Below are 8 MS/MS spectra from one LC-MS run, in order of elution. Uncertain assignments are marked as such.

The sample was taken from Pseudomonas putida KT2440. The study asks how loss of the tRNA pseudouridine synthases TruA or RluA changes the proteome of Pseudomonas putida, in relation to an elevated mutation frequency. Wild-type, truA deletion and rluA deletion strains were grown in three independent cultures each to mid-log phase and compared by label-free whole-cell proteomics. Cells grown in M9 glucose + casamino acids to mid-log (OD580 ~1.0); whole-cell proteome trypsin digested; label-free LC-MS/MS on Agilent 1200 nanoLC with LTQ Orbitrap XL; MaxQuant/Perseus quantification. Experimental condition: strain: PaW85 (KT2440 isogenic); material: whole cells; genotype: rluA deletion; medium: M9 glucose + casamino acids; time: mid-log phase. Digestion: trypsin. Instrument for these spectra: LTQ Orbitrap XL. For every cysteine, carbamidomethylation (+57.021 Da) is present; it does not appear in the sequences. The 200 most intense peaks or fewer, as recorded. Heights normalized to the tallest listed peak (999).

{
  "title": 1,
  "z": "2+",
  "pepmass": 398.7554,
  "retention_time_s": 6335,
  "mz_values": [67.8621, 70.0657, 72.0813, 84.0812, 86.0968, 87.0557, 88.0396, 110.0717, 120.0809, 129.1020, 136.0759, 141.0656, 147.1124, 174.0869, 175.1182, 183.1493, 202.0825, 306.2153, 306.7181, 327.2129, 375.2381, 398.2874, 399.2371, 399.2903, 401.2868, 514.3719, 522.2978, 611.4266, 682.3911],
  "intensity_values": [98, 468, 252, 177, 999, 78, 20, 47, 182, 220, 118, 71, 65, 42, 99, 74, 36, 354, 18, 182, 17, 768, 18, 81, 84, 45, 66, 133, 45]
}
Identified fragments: y1 (175.12), y3 (401.29), y4 (514.37), y5 (611.43), y5^2 (306.22), a2 (87.06), imm(P) (70.07), imm(L/I) (86.10), y5^2 iso1 (306.72)
Candidate: GGAPLLLR - favoured, 80%
Precursor neutral mass: 795.496 Da

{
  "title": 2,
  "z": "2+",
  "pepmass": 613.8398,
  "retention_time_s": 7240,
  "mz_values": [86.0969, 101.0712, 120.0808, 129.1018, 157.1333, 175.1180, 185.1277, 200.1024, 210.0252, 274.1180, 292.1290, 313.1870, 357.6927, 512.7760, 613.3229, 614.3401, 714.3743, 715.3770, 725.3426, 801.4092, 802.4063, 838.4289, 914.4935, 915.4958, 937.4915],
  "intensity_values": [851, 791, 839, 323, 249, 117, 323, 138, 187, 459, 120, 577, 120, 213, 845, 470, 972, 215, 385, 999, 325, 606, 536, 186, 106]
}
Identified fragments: y1 (175.12), y6 (714.37), y6^2 (357.69), y7 (801.41), y8 (914.49), b2 (185.13), b3 (313.19), y9-H2O^2 (512.78), a2 (157.13), int(AQ) (200.10), imm(L/I) (86.10), imm(Q) (101.07), y6 iso1 (715.38), y7 iso1 (802.41), y8 iso1 (915.50)
Candidate: LAQLSPEELAR - probable, 90%
Cleavages seen: 5 of 10
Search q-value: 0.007
From protein: L-threonine dehydratase (ilvA-II, Q88CN1)
Precursor neutral mass: 1225.665 Da
Likely co-fragmented peptide: GSFVLTQDYAK, charge 2, m/z 614.81; its peaks: b3 (292.13), y6 (725.34), y7 (838.43), y8 (937.49)

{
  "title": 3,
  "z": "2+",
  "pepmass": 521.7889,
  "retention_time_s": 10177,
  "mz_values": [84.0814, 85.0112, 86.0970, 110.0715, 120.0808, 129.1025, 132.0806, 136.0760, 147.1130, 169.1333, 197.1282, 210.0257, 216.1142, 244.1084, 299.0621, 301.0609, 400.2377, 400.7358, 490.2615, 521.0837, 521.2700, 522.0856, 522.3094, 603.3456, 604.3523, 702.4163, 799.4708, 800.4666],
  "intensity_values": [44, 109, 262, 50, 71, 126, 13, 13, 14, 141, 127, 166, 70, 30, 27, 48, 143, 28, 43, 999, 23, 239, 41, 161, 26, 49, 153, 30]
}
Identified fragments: y4 (490.26), y5 (603.35), y6 (702.42), y7 (799.47), y7^2 (400.24), b2 (244.11), a2 (216.11), int(PV-CO) (169.13), int(PV) (197.13), imm(L/I) (86.10), y7^2 iso1 (400.74), y5 iso1 (604.35)
Candidate: GWPVISLRD - probable, 90%
Cleavages seen: 4 of 8
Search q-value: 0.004
From protein: Histidinol-phosphatase (PP_5147, Q88CN3)
Precursor neutral mass: 1041.563 Da

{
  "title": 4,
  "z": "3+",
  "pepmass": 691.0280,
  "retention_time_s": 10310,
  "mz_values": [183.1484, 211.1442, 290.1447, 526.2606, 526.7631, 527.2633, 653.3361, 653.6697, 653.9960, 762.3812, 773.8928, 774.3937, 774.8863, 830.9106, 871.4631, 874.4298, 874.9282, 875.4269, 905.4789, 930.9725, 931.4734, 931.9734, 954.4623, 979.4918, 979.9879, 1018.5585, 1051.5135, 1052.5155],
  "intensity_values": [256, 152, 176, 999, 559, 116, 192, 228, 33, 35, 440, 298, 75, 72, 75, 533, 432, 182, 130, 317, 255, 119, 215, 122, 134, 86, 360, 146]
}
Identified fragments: y14^2 (773.89), y15^2 (830.91), y16^2 (874.43), y17^2 (930.97), y18^2 (979.49), y18^3 (653.34), b2 (211.14), a2 (183.15), y18^3 iso1 (653.67), y14^2 iso1 (774.39), y16^2 iso1 (874.93), y16^2 iso2 (875.43), y17^2 iso1 (931.47), y17^2 iso2 (931.97), y18^2 iso1 (979.99)
Candidate: IPLSNPAAIEMAEQAGFRR - probable, 90%
Cleavages seen: 5 of 18
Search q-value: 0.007
From protein: Thymidylate synthase (thyA, Q88CN9)
Precursor neutral mass: 2070.062 Da

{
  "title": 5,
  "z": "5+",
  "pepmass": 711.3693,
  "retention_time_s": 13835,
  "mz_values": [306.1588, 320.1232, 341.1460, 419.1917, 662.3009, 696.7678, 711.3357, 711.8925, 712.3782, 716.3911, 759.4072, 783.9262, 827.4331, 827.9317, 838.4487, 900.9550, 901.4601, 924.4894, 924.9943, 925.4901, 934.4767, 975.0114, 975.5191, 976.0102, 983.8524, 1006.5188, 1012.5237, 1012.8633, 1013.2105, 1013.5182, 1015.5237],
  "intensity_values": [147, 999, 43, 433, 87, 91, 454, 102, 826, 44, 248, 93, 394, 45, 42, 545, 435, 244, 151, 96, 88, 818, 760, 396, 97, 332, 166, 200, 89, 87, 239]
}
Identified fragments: nothing assigned
Candidate: none found
Precursor neutral mass: 3551.810 Da

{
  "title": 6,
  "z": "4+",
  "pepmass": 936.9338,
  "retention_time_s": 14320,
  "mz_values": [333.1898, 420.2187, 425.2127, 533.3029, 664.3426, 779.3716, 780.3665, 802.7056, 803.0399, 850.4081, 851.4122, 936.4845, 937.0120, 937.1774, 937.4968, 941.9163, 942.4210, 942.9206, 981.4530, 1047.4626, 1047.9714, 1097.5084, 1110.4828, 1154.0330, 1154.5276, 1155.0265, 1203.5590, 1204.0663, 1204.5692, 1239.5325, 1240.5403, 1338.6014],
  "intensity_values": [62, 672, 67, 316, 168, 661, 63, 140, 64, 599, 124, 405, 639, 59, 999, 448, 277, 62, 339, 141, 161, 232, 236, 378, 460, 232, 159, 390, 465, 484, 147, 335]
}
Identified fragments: nothing assigned
Candidate: unassigned
Precursor neutral mass: 3743.706 Da

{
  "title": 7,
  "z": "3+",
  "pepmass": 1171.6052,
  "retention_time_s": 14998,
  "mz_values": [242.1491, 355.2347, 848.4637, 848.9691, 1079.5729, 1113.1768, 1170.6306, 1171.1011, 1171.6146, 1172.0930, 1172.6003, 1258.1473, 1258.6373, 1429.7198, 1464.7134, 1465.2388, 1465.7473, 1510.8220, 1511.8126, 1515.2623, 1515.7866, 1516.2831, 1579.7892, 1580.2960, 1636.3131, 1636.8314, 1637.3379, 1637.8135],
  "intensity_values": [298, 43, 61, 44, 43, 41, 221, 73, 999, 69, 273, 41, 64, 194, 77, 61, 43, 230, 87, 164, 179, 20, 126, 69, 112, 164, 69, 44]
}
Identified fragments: y16 (1510.82), y18^2 (848.46), y22^2 (1079.57), y25^2 (1258.15), y30^2 (1515.26), y31^2 (1579.79), y32^2 (1636.31), b2 (242.15), b3 (355.23), y18^2 iso1 (848.97), y16 iso1 (1511.81), y31^2 iso1 (1580.30)
Candidate: LQIETADNLDELYDALGKPSGPVLAAAGLVSSER - uncertain, 60%
Precursor neutral mass: 3511.794 Da

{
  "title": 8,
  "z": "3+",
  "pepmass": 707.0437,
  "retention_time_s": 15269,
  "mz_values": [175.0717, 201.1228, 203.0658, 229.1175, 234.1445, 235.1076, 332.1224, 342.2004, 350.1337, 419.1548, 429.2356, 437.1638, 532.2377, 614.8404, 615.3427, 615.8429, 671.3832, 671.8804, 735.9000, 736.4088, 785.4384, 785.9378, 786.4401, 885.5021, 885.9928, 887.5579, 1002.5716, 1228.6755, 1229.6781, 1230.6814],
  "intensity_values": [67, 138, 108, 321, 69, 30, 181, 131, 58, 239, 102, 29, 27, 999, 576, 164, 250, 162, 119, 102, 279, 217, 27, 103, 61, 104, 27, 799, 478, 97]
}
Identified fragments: y2 (234.14), y8 (887.56), y9 (1002.57), y11 (1228.68), y11^2 (614.84), y12^2 (671.38), y13^2 (735.90), y14^2 (785.44), y16^2 (885.50), b2 (203.07), b3 (350.13), b4 (437.16), b3-H2O (332.12), b4-H2O (419.15), b5-H2O (532.24), a2 (175.07), int(SL) (201.12), int(VE) (229.12), int(SF) (235.11), int(LVE) (342.20), int(SLVE) (429.24), y11^2 iso1 (615.34), y11^2 iso2 (615.84), y12^2 iso1 (671.88), y14^2 iso1 (785.94), y14^2 iso2 (786.44), y11 iso1 (1229.68), y11 iso2 (1230.68)
Candidate: DSFSLVELPEDGLEKLLSK - probable, 90%; DSFSLVELPEDGLDKLLTK - outside chance, 5%
Cleavages seen: 10 of 18
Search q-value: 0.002
From protein: ATP-dependent RNA helicase DeaD (deaD, Q88LR1)
Precursor neutral mass: 2118.109 Da